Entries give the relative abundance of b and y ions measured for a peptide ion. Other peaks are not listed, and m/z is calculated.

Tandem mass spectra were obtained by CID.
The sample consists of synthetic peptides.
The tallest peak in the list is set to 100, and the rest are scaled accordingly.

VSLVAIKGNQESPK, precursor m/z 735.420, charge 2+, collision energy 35
244.166	6	y2
300.192	8	b3
331.198	9	y3
399.260	3	b4
444.233	3	y8^2+
460.240	2	y4
470.297	10	b5
500.775	2	y9^2+
536.293	11	y10^2+
570.325	1	b11^2+
583.381	12	b6
585.828	17	y11^2+
588.299	2	y5
613.841	55	b12^2+
642.370	16	y12^2+
685.886	14	y13^2+
702.342	9	y6
711.476	3	b7
759.363	100	y7
768.498	8	b8
882.541	2	b9
887.458	71	y8
1000.542	40	y9
1010.599	3	b10
1071.579	48	y10
1139.642	8	b11
1170.648	7	y11
1226.674	15	b12
1283.732	1	y12
1323.727	3	b13

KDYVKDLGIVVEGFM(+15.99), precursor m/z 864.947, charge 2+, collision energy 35
244.129	2	b2
313.122	18	y2
370.143	16	y3
407.193	3	b3
460.248	3	b8^2+
499.186	26	y4
506.261	16	b4
516.790	2	b9^2+
566.324	3	b10^2+
598.254	51	y5
612.321	4	y11^2+
615.858	3	b11^2+
634.356	25	b5
661.855	4	y12^2+
680.380	15	b12^2+
697.323	49	y6
708.890	8	b13^2+
743.387	4	y13^2+
749.383	27	b6
782.424	80	b14^2+
800.900	20	y14^2+
810.407	15	y7
867.428	1	y8
919.488	9	b8
980.512	25	y9
1032.572	100	b9
1095.539	11	y10
1131.641	72	b10
1223.634	26	y11
1230.709	83	b11
1322.702	5	y12
1359.752	46	b12
1416.773	10	b13
1485.766	9	y13
1563.842	12	b14
1600.793	4	y14

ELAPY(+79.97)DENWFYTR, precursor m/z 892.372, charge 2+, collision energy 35
439.230	3	y3
586.298	4	y4
735.790	100	y10^2+
771.308	18	y11^2+
772.378	2	y5
827.851	5	y12^2+
1015.463	1	y7
1198.445	1	b9
1470.573	5	y10

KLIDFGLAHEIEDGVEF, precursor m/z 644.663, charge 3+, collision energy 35
295.129	4	y2
619.351	2	b11^2+
683.872	4	b12^2+
741.385	2	b13^2+
769.896	9	b14^2+
819.430	67	b15^2+
883.952	100	b16^2+

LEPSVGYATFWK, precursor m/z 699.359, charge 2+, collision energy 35
243.134	3	b2
480.261	1	y3
526.287	2	b5
578.295	100	y10^2+
581.308	1	y4
642.817	2	y11^2+
652.345	1	y5
872.430	6	y7
971.499	1	y8
1155.583	14	y10
1251.604	1	b11

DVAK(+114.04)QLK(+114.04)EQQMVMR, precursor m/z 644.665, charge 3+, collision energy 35
215.103	12	b2
264.642	2	b4^2+
268.638	3	y4^2+
286.140	7	b3
306.159	14	y2
328.672	2	b5^2+
332.667	5	y5^2+
385.214	3	b6^2+
396.696	6	y6^2+
405.228	18	y3
461.218	8	y7^2+
506.283	11	b7^2+
528.278	15	b4
536.268	32	y4
570.804	15	b8^2+
582.287	50	y8^2+
634.833	63	b9^2+
638.829	5	y9^2+
656.336	7	b5
664.327	29	y5
698.863	14	b10^2+
702.858	19	y10^2+
764.383	10	b11^2+
769.420	20	b6
792.385	25	y6
813.917	11	b12^2+
823.927	37	y11^2+
859.445	100	y12^2+
879.437	7	b13^2+
908.980	5	y13^2+
921.428	30	y7
1011.558	7	b7
1140.601	4	b8
1163.566	1	y8

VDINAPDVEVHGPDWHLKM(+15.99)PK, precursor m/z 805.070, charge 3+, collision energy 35
442.230	2	b4
478.263	4	y7^2+
513.267	7	b5
612.813	3	y10^2+
681.343	2	y11^2+
730.877	2	y12^2+
769.439	1	y6
795.398	4	y13^2+
844.932	5	y14^2+
902.446	2	y15^2+
950.972	100	y16^2+
953.457	2	b9
955.518	2	y7
986.491	25	y17^2+
1012.005	2	b18^2+
1043.512	33	y18^2+
1100.054	10	y19^2+
1157.568	4	y20^2+

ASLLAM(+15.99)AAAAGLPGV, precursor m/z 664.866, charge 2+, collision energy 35
272.160	75	y3
385.245	9	y4
442.266	10	y5
456.282	3	b5
513.303	43	y6
584.340	32	y7
603.317	9	b6
655.377	17	y8
674.354	3	b7
726.414	12	y9
745.391	22	b8
816.428	39	b9
873.450	6	y10
887.466	25	b10
944.487	18	y11
1057.571	100	y12